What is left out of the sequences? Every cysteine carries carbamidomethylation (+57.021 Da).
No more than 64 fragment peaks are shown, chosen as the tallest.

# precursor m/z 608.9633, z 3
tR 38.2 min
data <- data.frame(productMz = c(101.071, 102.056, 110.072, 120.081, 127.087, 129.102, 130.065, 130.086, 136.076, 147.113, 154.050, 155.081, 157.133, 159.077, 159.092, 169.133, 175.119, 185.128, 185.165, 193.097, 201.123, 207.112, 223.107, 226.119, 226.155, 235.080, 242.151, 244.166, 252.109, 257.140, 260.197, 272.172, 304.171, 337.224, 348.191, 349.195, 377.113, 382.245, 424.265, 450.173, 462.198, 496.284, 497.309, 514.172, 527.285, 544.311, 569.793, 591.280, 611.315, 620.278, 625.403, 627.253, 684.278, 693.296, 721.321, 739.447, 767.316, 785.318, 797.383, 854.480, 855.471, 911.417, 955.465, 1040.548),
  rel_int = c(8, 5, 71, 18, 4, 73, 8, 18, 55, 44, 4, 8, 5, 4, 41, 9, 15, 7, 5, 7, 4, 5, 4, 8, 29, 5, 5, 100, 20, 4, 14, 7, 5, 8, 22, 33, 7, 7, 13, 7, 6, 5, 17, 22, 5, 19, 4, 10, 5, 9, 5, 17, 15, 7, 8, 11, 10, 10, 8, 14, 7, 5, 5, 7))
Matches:
1. HNM[+15.9949]DIGTWDNKGPVPK 0.99
Calculated mass: 1823.8625 Da; Matched intensity: 61%; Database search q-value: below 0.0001; Species: Homo sapiens; Precursor neutral mass: 1823.868 Da
Annotation:
mz,ion
244.166,y2
129.102,y1-H2O
110.072,immonium H
147.113,y1
159.092,immonium W
226.155,y2-H2O
514.172,b4
252.109,b2
130.086,y1-NH3
627.253,b5
497.309,y5
684.278,b6
854.480,y8
739.447,y7
785.318,b7
767.316,b7-H2O
620.278,b6-CH4SO
155.081,GP internal
1040.548,y9
382.245,KGPV internal
693.296,b12++
450.173,b4-CH4SO
377.113,NM[+15.9949]D internal
625.403,y6
235.080,b2-NH3
127.087,GP-CO internal
159.077,GT internal

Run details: The biological material was derived from Homo sapiens. The sample: strain: VCaP; material: prostate cancer cell line. Protein digestion was performed with trypsin. These are HCD spectra acquired on Q Exactive Plus.